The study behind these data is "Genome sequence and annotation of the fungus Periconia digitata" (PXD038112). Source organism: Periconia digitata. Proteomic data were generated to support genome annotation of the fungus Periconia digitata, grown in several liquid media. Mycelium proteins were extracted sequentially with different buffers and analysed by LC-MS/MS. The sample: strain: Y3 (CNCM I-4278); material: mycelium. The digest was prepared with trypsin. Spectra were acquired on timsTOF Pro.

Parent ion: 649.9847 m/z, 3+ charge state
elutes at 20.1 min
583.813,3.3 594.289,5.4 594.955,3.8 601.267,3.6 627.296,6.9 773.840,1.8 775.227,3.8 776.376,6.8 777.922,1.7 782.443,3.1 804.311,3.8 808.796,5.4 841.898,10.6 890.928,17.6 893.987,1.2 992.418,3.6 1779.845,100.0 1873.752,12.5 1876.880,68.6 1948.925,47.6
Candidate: APPMSERPEYPYQNIR [0.45]; or something else [0.55]
Observed mass: 1946.932 Da
Peaks accounted for: 776.376 y12++, 841.898 y13++, 1779.845 y14, 1876.880 y15, 773.840 b13++